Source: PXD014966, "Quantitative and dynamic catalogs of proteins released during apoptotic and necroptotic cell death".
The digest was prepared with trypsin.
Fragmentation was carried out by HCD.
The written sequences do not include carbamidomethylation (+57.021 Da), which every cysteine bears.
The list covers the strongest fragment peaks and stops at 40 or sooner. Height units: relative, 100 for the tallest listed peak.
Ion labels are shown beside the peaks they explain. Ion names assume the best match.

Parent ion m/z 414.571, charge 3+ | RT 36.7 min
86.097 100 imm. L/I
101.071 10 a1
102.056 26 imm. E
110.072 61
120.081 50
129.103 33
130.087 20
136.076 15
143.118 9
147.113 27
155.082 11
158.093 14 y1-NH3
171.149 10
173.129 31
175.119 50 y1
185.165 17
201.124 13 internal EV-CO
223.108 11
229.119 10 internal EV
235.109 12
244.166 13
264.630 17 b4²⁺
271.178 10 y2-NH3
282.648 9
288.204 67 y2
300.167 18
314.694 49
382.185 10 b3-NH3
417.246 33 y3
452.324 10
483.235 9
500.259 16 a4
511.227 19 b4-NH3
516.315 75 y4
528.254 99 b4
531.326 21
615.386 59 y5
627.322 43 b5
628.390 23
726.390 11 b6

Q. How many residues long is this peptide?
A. It contains 10 residues.

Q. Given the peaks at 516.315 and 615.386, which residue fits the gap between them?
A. Subtraction gives 99.071, which matches the residue mass of valine (V) (99.068).

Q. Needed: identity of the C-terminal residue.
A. That is arginine (R).

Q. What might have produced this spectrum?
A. QRNEVVVELR
Conf.: 0.99

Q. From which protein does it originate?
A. Importin subunit alpha-3 (KPNA4, O00629), residues 28 to 37.

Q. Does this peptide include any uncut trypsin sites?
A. The missed-cleavage count is 1, with no cut after R2.

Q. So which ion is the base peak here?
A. The peak at m/z 86.097 comes from imm. L/I, that is, the immonium ion of leucine or isoleucine.

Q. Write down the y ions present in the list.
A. y1, y2, y3, y4 and y5.